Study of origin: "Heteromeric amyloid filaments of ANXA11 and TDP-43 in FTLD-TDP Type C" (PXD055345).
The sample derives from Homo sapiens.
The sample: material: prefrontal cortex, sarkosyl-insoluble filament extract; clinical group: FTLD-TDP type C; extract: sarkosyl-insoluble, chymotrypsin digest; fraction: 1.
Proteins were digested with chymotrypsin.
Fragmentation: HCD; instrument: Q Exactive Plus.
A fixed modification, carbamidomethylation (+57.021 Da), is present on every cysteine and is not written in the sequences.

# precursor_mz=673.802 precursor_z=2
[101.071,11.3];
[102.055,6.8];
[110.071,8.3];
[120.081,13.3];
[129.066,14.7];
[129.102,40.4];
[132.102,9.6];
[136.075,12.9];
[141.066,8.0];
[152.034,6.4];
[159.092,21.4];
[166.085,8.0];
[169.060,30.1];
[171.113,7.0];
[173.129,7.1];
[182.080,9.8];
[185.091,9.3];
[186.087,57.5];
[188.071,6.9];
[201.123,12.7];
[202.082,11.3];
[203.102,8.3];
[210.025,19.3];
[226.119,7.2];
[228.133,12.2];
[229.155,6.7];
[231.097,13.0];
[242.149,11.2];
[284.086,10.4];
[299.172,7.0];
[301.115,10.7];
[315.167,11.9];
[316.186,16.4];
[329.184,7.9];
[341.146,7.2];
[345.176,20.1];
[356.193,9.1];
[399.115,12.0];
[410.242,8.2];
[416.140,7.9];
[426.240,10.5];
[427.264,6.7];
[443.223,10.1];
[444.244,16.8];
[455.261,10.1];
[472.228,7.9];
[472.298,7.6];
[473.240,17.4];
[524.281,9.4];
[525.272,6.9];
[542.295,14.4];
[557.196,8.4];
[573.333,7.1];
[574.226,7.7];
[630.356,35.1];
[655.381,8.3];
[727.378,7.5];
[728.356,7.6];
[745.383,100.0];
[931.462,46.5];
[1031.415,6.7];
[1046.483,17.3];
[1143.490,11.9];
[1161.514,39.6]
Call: GQDDWN[+0.9840]GTRPSL, 0.99
Elemental formula: C56H83N17O22
Backbone bonds with an ion: 8 of 11
Taxon: Homo sapiens
Measured neutral mass: 1345.589 Da
Peak annotations: 745.383: y7, 186.087: b2, 931.462: y8, 1161.514: y10, 630.356: y6, 169.060: b2-NH3, 159.092: immonium W, 1046.483: y9, 316.186: y3, 201.123: y2-H2O, 399.115: b4-NH3, 101.071: immonium Q, 301.115: b3, 284.086: b3-NH3, 455.261: y4-NH3, 132.102: y1, 185.091: internal PS, 416.140: b4, 728.356: y7-NH3, 727.378: y7-H2O, 573.333: y5, 1031.415: b9